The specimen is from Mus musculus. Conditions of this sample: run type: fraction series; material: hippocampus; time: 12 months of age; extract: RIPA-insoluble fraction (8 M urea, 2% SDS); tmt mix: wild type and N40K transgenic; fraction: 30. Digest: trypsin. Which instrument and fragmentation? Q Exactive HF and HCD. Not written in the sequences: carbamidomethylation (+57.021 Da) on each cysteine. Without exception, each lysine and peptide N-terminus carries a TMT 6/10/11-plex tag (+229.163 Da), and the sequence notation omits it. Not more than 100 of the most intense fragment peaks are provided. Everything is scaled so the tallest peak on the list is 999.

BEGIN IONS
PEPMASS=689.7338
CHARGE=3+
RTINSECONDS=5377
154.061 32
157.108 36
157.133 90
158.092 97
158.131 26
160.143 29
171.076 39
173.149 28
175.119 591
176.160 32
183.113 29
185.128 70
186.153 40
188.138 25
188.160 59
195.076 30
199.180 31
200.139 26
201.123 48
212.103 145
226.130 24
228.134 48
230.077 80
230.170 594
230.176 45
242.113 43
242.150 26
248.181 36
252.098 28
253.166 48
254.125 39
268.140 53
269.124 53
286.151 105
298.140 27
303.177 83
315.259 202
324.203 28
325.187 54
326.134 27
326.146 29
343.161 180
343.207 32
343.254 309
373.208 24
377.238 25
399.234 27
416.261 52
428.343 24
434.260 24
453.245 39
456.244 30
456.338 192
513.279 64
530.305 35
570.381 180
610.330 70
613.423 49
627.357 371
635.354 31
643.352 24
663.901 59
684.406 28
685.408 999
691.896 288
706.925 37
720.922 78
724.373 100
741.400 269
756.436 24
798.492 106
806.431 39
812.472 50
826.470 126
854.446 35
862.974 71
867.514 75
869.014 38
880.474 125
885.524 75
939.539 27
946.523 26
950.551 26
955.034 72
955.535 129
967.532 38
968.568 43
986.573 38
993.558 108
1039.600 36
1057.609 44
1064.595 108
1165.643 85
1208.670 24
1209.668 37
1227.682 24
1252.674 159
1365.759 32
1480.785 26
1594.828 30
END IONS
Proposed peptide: LLNDISTALRNPNIQR (confidence 99%)
Formula: C86[13C]4H156N27[15N]O27 | Precursor error: -0.2 ppm | Share of listed intensity explained: 82% | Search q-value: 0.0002 | From protein: Ras/Rap GTPase-activating protein SynGAP (Syngap1, F6SEU4) | Residues: 717-732 | Protein's organism: Mus musculus
Peak assignments: 175.12 = y1+, 303.18 = y2+, 416.26 = y3+, 530.31 = y4+, 627.36 = y5+, 741.40 = y6+, 635.35 = y11++, 691.90 = y12++, 806.43 = y14++, 862.97 = y15++, 343.25 = b1+, 456.34 = b2+, 570.38 = b3+, 685.41 = b4+, 798.49 = b5+, 885.52 = b6+, 986.57 = b7+, 1057.61 = b8+, 663.90 = b10++, 720.92 = b11++, 826.47 = b13++, 157.11 = y1-H2O+, 158.09 = y1-NH3+, 286.15 = y2-NH3+, 399.23 = y3-NH3+, 513.28 = y4-NH3+, 610.33 = y5-NH3+, 724.37 = y6-NH3+, 880.47 = y7-NH3+, 993.56 = y8-NH3+, 1064.60 = y9-NH3+, 1165.64 = y10-NH3+, 1252.67 = y11-NH3+, 1365.76 = y12-NH3+, 1480.79 = y13-NH3+, 1594.83 = y14-NH3+, 867.51 = b6-H2O+, 968.57 = b7-H2O+, 1039.60 = b8-H2O+, 315.26 = a1+, 428.34 = a2+, 157.13 = internal-AL-CO, 183.11 = internal-IS-H2O, 185.13 = internal-AL, 200.14 = internal-LN-CO, 201.12 = internal-IS, 212.10 = internal-NP, 228.13 = internal-LN, 230.08 = internal-ND, 242.15 = internal-IQ, 325.19 = internal-PNI, 326.15 = internal-NPN, 343.16 = internal-LND, 373.21 = internal-ISTA, 453.25 = internal-PNIQ, 456.24 = internal-LNDI, 230.17 = whole tag